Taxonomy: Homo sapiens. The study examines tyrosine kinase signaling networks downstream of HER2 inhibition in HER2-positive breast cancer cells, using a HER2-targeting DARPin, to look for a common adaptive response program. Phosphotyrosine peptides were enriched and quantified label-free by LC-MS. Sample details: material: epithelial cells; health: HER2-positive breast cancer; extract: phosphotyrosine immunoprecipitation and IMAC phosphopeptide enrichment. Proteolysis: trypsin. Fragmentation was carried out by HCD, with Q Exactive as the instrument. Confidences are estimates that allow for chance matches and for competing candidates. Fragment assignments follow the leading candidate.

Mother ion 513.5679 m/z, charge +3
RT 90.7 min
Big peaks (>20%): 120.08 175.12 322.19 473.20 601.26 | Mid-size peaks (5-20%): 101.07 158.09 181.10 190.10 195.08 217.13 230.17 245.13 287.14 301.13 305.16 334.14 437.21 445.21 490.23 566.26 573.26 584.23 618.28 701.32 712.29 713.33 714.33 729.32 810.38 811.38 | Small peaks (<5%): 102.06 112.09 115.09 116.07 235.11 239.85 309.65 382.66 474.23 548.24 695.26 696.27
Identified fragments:
175.12	y1 +R
322.19	y2 +F
437.21	y3 +D
566.26	y4 +E
713.33	y5 +F
810.38	y6 +P
473.20	b1 +(+229.16)-Y(+79.97)
601.26	b2 +Q
729.32	b3 +Q
158.09	y1-NH3
305.16	y2-NH3
548.24	y4-H2O
584.23	b2-NH3
712.29	b3-NH3
445.21	a1
573.26	a2
701.32	a3
217.13	int(PF-CO)
245.13	int(PF)
101.07	Q immonium
102.06	E immonium
112.09	R-NH3 immonium
120.08	F immonium
230.17	intact tag
Best candidate: (+229.16)-Y(+79.97)QQPFEDFR
ID confidence: 99%
Mods: a TMT 6/10/11-plex tag on the N-terminus and phosphorylation on Y1; Precursor error: +0.9 ppm; Share of listed intensity explained: 75%; Protein match: 1-phosphatidylinositol 4,5-bisphosphate phosphodiesterase gamma-1 (PLCG1, P19174); Protein positions: 1253-1261; Measured neutral mass: 1537.682 Da; Residues whose order the peaks leave open: none